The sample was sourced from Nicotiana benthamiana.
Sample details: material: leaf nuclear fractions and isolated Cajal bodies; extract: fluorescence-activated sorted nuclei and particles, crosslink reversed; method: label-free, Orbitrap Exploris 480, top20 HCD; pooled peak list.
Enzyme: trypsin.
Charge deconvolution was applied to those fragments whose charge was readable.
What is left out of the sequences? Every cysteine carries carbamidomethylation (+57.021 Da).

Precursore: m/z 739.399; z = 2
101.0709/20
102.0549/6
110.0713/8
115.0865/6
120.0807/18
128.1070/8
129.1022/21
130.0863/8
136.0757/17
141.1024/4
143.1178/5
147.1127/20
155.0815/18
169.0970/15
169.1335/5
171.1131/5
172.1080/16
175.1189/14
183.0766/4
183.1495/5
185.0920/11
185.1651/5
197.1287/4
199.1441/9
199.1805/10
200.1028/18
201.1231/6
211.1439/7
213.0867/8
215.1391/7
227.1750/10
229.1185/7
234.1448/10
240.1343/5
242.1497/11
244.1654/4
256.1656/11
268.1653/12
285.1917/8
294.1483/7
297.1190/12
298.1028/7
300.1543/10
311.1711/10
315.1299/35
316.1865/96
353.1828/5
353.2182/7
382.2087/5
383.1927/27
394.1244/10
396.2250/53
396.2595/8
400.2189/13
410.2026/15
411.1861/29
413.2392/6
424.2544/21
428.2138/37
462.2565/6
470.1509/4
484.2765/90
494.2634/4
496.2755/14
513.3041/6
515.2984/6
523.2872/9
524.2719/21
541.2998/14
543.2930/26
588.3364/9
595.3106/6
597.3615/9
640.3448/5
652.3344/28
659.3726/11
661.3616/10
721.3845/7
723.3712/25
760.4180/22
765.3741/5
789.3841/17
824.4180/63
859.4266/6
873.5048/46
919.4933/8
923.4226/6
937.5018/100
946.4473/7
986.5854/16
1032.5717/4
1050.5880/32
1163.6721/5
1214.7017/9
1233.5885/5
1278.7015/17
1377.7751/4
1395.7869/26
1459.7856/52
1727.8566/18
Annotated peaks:
y9: 937.5018
y8: 824.4180
y9-CH4SO: 873.5048
b4: 428.2138
b3: 315.1299
y10: 1050.5880
b4-NH3: 411.1861
y6: 652.3344
y7: 723.3712
y8-CH4SO: 760.4180
b5-NH3: 524.2719
y1-H2O: 129.1022
a1: 101.0709
y1: 147.1127
b2: 200.1028
y12: 1278.7015
y10-CH4SO: 986.5854
a2: 172.1080
b4-H2O: 410.2026
b5: 541.2998
a4: 400.2189
b3-H2O: 297.1190
y7-CH4SO: 659.3726
internal-ADL: 300.1543
b5-H2O: 523.2872
y12-CH4SO: 1214.7017
y6-CH4SO: 588.3364
y1-NH3: 130.0863
y9-H2O: 919.4933
y2: 294.1483
b3-NH3: 298.1028
internal-ADLI: 413.2392
a5: 513.3041
y5: 595.3106
y11: 1163.6721
y7-H2O(2+): 353.1828
y10-H2O: 1032.5717
b2-NH3: 183.0766
y4: 494.2634
Sequence: QADLILTAGTVTM[+15.9949]K (high, 99%)
Modifications: oxidation on M13 | Matched intensity: 47% | Bond coverage: 11 of 13 | Neutral mass: 1476.783 Da | Residues the ladder does not order: Q1-A2, V11-T12